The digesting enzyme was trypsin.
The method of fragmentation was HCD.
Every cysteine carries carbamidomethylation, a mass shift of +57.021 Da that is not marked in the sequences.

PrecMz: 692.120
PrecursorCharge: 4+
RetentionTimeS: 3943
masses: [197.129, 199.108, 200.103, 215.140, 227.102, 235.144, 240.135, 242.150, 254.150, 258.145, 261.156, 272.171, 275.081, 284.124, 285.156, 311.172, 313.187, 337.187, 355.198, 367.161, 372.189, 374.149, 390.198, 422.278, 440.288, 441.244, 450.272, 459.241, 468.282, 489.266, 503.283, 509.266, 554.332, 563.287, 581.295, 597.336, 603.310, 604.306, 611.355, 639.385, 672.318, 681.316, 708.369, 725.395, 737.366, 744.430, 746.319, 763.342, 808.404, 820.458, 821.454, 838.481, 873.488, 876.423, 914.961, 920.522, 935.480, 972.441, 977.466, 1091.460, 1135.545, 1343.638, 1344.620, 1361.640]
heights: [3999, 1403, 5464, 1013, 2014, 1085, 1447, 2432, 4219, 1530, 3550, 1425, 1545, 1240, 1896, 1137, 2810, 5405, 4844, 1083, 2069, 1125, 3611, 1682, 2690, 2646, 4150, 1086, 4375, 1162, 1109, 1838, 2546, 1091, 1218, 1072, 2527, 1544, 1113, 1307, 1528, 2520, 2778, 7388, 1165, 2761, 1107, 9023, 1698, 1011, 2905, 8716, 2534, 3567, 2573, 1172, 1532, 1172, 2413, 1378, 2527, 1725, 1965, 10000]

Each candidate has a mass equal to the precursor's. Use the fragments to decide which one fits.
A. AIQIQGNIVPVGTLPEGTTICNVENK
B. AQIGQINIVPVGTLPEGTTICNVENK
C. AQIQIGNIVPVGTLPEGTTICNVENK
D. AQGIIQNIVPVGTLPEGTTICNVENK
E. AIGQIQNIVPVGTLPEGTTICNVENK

Answer C: AQIQIGNIVPVGTLPEGTTICNVENK.

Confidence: 99%
Peak labels:
* 197.129 = int VP
* 199.108 = int PE-28
* 200.103 = b2
* 215.140 = int TL
* 227.102 = int PE
* 240.135 = int VGT-18
* 242.150 = int QI
* 254.150 = int PVG
* 258.145 = int VGT
* 261.156 = y2
* 275.081 = int CN
* 284.124 = int PEG
* 285.156 = int IGN
* 313.187 = b3
* 355.198 = int PVGT
* 372.189 = y3-18
* 374.149 = int CNV
* 390.198 = y3
* 441.244 = b4
* 468.282 = int PVGTL
* 489.266 = y4
* 554.332 = b5
* 603.310 = y5
* 611.355 = b6
* 672.318 = y12-18(2+)
* 681.316 = y12(2+)
* 708.369 = b7-17
* 725.395 = b7
* 746.319 = y6-17
* 763.342 = y6
* 820.458 = b8-18
* 821.454 = b8-17
* 838.481 = b8
* 876.423 = y7
* 914.961 = y17(2+)
* 920.522 = b9-17
* 977.466 = y8
* 1135.545 = y10
* 1343.638 = y12-18
* 1344.620 = y12-17
* 1361.640 = y12